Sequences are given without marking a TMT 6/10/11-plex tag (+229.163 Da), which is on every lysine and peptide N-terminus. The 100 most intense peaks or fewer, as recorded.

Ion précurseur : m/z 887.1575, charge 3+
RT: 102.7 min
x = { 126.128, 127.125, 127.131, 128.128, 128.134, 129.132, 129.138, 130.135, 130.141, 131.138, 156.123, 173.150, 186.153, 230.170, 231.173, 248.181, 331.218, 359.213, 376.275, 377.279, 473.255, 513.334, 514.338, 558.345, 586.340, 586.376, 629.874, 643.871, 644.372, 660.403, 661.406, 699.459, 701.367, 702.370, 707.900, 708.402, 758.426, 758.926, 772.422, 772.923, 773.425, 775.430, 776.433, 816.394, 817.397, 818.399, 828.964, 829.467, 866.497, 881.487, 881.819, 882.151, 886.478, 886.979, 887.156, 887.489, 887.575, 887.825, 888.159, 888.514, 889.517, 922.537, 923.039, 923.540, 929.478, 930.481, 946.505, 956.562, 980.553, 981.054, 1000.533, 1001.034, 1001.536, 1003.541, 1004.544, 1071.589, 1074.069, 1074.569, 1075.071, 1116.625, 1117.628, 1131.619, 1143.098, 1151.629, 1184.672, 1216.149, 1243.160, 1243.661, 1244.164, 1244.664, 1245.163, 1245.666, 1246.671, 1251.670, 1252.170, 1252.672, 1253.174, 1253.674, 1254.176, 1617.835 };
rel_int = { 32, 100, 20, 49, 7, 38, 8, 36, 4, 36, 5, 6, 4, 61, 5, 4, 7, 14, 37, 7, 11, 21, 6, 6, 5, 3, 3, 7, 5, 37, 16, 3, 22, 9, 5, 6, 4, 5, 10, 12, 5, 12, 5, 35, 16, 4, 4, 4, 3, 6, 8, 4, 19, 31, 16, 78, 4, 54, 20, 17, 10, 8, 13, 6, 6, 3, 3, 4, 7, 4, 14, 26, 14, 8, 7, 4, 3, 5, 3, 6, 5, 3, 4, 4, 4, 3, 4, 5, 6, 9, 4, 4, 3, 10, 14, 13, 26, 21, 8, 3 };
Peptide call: ENLDDLKQELDIDFHK
Confidence: confident, 99%
PTMs: only the fixed ones; Molecular formula: C110[13C]12H194N25[15N]3O37; Theoretical neutral mass: 2658.4473 Da; Intensity explained: 67%; Backbone bonds with an ion: 14 of 15; Measured neutral mass: 2658.451 Da
Peak identities:
ion	m/z
tag reporter	126.128
tag reporter	127.125
tag reporter	127.131
tag reporter	128.128
tag reporter	128.134
tag reporter	129.132
tag reporter	129.138
tag reporter	130.135
tag reporter	130.141
tag reporter	131.138
intact tag	230.170
intact tag iso1	231.173
a1	331.218
b1	359.213
y1	376.275
y1 iso1	377.279
b2	473.255
y2	513.334
y2 iso1	514.338
a3	558.345
b3	586.340
int DLK	586.376
b7 2+	643.871
b7 2+ iso1	644.372
y3	660.403
y3 iso1	661.406
b4	701.367
b4 iso1	702.370
b8 2+	707.900
b8 2+ iso1	708.402
b9 2+	772.422
b9 2+ iso1	772.923
b9 2+ iso2	773.425
y4	775.430
y4 iso1	776.433
b5	816.394
b5 iso1	817.397
b5 iso2	818.399
b10 2+	828.964
b10 2+ iso1	829.467
p-NH3 3+	881.487
p-NH3 3+ iso1	881.819
p-NH3 3+ iso2	882.151
p 3+	887.156
y11 2+	922.537
y11 2+ iso1	923.039
y11 2+ iso2	923.540
b6	929.478
b6 iso1	930.481
b13 2+	1000.533
b13 2+ iso1	1001.034
b13 2+ iso2	1001.536
y6	1003.541
y6 iso1	1004.544
b14 2+	1074.069
b14 2+ iso1	1074.569
b14 2+ iso2	1075.071
y7	1116.625
y7 iso1	1117.628

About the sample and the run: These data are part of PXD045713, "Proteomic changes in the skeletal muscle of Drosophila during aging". The material is from Drosophila melanogaster. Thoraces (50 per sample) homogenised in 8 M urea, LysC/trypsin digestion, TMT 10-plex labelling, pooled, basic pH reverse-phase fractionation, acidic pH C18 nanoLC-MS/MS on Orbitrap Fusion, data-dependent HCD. Sample details: run type: fraction series; strain: w1118; material: thorax (skeletal muscle), male; mixed conditions: age 1 week and 8 weeks; fraction: 14. Protease used: trypsin. Acquisition details: instrument Orbitrap Fusion, fragmentation HCD.